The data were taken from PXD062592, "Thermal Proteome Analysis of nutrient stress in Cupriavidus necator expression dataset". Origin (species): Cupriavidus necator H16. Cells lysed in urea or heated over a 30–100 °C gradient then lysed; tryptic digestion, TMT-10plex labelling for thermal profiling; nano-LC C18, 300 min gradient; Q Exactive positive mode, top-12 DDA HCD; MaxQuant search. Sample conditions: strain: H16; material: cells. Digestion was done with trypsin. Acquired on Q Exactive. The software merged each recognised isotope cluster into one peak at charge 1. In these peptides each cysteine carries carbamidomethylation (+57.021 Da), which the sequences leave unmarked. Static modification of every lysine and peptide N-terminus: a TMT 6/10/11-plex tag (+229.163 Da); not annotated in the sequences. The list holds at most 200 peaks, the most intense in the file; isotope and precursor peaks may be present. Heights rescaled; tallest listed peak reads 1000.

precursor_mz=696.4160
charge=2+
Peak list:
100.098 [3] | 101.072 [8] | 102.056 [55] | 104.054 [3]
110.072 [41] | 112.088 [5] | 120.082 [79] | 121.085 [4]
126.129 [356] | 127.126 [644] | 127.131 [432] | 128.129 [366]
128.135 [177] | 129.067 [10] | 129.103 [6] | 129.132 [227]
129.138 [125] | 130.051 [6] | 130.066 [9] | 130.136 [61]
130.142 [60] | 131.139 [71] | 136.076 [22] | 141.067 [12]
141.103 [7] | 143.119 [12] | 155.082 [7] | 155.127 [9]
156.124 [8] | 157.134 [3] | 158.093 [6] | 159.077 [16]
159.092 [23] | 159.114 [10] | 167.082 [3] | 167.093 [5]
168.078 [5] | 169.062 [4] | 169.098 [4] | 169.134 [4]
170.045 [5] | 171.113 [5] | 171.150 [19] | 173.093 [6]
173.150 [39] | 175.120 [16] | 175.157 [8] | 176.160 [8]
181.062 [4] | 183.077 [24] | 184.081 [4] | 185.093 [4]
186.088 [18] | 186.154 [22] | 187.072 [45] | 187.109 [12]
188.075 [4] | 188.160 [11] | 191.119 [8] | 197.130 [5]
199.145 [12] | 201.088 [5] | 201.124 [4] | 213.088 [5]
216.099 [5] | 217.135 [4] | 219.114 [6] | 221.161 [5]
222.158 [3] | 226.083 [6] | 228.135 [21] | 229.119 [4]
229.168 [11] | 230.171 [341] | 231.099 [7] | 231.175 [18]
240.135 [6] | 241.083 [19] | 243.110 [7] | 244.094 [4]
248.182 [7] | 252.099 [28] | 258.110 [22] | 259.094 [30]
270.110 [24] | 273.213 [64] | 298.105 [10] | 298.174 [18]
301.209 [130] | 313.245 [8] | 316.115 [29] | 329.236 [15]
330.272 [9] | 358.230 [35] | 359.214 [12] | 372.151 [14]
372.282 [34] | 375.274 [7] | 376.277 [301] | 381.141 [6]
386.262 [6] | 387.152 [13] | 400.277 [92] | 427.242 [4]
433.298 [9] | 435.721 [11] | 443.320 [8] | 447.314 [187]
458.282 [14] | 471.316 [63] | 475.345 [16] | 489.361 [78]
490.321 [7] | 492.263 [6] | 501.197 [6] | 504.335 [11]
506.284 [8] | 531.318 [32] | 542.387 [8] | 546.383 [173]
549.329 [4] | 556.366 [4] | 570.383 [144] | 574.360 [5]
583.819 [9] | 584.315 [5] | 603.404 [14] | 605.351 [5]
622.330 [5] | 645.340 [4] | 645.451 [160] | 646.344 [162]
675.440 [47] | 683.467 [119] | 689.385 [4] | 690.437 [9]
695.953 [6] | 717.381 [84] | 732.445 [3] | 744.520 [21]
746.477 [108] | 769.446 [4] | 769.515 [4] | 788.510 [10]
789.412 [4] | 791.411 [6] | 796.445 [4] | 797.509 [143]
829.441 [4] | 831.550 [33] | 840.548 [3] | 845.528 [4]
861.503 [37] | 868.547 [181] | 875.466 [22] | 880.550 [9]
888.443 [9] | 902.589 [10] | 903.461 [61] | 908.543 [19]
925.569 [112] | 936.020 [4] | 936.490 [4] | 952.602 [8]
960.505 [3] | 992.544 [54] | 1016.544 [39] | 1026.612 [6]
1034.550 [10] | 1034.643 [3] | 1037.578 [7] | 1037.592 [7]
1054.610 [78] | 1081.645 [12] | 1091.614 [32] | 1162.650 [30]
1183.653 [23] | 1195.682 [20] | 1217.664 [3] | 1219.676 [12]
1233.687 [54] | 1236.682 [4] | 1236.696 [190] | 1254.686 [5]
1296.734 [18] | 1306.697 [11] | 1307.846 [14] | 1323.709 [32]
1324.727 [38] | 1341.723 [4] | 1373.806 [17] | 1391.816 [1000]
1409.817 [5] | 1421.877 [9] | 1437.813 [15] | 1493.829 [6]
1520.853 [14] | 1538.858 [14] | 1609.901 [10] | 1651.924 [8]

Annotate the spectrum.
376.277 (y1+ +K), 489.361 (y2+ +L), 675.440 (y3+ +W), 746.477 (y4+ +A), 861.503 (y5+ +D), 992.544 (y6+ +M), 1091.614 (y7+ +V), 301.209 (b1+ +A), 400.277 (b2+ +V), 531.318 (b3+ +M), 646.344 (b4+ +D), 717.381 (b5+ +A), 903.461 (b6+ +W), 1016.544 (b7+ +L), 273.213 (a1+), 372.282 (a2+), 689.385 (a5+), 875.466 (a6+), 1391.816 (precursor+), 104.054 (Imm-M), 159.092 (Imm-W), 230.171 (whole tag), 126.129 (reporter ion), 127.126 (reporter ion), 127.131 (reporter ion), 128.129 (reporter ion), 128.135 (reporter ion), 129.132 (reporter ion), 129.138 (reporter ion), 130.136 (reporter ion), 130.142 (reporter ion), 131.139 (reporter ion), 231.175 (whole tag 13C)

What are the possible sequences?
AVMDAWLK [0.90]

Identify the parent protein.
(2Fe-2S)-binding protein (coxS2, Q0KDS3), residues 86 to 93.

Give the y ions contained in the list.
y1, y2, y3, y4, y5, y6 and y7.

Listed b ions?
b1, b2, b3, b4, b5, b6 and b7.